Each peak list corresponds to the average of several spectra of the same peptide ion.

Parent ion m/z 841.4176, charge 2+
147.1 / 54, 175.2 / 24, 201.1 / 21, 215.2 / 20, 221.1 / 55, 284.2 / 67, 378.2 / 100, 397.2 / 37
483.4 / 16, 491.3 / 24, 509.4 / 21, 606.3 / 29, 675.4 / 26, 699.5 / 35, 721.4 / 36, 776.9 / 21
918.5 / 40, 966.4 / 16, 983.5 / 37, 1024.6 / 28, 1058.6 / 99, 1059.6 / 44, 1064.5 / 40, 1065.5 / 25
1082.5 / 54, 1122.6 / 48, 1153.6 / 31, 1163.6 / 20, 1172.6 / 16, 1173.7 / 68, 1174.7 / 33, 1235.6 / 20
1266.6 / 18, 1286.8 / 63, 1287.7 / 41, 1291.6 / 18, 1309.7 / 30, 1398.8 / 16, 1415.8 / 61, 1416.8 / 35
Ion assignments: 147.1: y1, 378.2: b3-H2O, 483.4: y4-H2O, 491.3: b4-H2O, 509.4: b4, 606.3: b5-H2O, 699.5: y6, 721.4: b6-H2O, 776.9: y13++, 966.4: b8-NH3, 983.5: b8, 1058.6: y9, 1059.6: y9 isotope, 1064.5: b9-H2O, 1065.5: b9-H2O isotope, 1082.5: b9, 1163.6: b10-H2O, 1173.7: y10, 1174.7: y10 isotope, 1286.8: y11, 1287.7: y11 isotope, 1291.6: b11-H2O, 1309.7: b11, 1398.8: y12-NH3, 1415.8: y12, 1416.8: y12 isotope
Suggested sequence: EHELDDEDVVQIIK (0.99)
Mods: none
Intensity explained: 70%
Backbone bonds with an ion: 9 of 13
Residues whose order the peaks leave open: D6-D8, V10-Q11

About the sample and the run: The sample originates from Zea mays. Method used for fragmentation: HCD. Expect fragment mass errors of up to 0.5 m/z.